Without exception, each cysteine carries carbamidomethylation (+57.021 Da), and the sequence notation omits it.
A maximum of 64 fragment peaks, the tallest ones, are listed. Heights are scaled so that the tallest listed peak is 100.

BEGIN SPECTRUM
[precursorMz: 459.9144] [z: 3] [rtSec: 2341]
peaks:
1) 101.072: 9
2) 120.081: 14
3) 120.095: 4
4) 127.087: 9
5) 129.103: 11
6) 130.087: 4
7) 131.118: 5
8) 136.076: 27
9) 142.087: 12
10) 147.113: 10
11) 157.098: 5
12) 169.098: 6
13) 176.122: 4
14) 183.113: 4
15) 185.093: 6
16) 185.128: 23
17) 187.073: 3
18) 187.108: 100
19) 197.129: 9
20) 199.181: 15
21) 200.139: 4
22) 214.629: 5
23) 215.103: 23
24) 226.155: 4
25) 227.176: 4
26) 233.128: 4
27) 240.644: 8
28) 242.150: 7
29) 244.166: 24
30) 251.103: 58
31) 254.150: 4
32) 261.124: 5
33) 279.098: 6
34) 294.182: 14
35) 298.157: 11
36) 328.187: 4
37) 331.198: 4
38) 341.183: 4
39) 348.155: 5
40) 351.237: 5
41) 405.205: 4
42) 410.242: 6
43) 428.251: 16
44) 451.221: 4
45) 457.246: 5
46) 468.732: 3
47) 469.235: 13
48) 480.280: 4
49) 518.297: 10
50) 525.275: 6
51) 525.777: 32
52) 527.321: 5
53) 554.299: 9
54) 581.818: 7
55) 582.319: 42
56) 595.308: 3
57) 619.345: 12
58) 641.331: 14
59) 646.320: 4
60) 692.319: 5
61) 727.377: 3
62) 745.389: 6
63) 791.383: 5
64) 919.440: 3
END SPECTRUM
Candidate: DVLLQVDDER(+10.01)R(+10.01) (almost certain, 99%)
Mass error: +3.7 ppm; Matched intensity: 45%; Cleavages seen: 8 of 10; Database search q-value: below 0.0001; Measured neutral mass: 1376.721 Da
Ions assigned: a2 = 187.108, y9(2+) = 582.319, y8(2+) = 525.777, y1 = 185.128, b2 = 215.103, int. LL-28 = 199.181, y7(2+) = 469.235, y4(2+) = 298.157, Imm-Q = 101.072, y3(2+) = 240.644, int. LQ = 242.150, y2 = 351.237, y5-18 = 692.319, int. LL = 227.176, y6(2+) = 405.205, b3 = 328.187, y3 = 480.280, y2(2+) = 176.122, y4 = 595.308

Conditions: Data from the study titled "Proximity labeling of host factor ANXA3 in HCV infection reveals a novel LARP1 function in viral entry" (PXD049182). Recorded for this sample: organism: Homo sapiens; hepatitis C virus; strain: Huh7.5; material: cell lysate streptavidin pull-down; extract: biotinylated proteins, streptavidin enrichment, in-gel trypsin digest. The digest was prepared with trypsin. Measured on Q Exactive (HCD).